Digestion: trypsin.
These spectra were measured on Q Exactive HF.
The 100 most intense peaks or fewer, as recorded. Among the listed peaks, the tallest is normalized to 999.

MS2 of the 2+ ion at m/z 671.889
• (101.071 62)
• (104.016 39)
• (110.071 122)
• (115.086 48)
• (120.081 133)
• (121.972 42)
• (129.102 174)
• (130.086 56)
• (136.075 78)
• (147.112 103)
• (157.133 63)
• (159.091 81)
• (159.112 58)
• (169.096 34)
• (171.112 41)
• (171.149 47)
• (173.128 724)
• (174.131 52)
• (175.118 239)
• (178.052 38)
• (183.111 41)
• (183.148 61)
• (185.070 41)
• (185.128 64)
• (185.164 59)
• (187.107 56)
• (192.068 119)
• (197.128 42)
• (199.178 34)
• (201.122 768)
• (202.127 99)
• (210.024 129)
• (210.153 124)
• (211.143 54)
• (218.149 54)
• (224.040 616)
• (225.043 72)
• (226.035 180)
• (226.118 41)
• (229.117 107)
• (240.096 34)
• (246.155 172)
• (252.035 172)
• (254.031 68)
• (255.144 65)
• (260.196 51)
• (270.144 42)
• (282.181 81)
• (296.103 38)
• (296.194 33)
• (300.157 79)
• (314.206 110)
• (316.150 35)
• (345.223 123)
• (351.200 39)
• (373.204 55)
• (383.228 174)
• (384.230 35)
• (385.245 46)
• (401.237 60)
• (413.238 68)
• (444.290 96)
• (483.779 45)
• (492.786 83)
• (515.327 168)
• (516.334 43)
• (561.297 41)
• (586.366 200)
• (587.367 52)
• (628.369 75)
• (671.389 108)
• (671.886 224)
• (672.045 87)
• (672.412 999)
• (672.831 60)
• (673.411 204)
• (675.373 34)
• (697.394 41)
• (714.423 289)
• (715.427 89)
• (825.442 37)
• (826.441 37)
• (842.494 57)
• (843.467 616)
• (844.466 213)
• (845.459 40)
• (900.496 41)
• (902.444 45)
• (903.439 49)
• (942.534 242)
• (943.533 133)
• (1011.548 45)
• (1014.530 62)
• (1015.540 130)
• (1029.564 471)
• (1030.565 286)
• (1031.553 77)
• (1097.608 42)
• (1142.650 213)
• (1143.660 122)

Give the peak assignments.
175.12 -> y1 +R; 246.16 -> y2 +A; 345.22 -> y3 +V; 444.29 -> y4 +V; 515.33 -> y5 +A; 586.37 -> y6 +A; 714.42 -> y7 +Q; 843.47 -> y8 +E; 942.53 -> y9 +V; 1029.56 -> y10 +S; 1142.65 -> y11 +L; 628.37 -> y12(2+) +I; 201.12 -> b2 +SI; 314.21 -> b3 +L; 401.24 -> b4 +S; 1097.61 -> b11; 697.39 -> y7-NH3; 826.44 -> y8-NH3; 1011.55 -> y10-H2O; 183.11 -> b2-H2O; 296.19 -> b3-H2O; 383.23 -> b4-H2O; 173.13 -> a2; 671.89 -> prec(2+); 159.11 -> int. SV-CO; 169.10 -> int. SV-H2O; 171.11 -> int. AV; 187.11 -> int. SV; 229.12 -> int. VE; 316.15 -> int. SVE; 101.07 -> imm(Q); 174.13 -> a2 iso1; 202.13 -> b2 iso1; 384.23 -> b4-H2O iso1; 516.33 -> y5 iso1; 587.37 -> y6 iso1; 715.43 -> y7 iso1; 844.47 -> y8 iso1; 943.53 -> y9 iso1; 1030.57 -> y10 iso1; 1143.66 -> y11 iso1

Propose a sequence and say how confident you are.
#1 SILSVEQAAVVAR - almost certain, 99%

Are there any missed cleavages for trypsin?
No missed sites.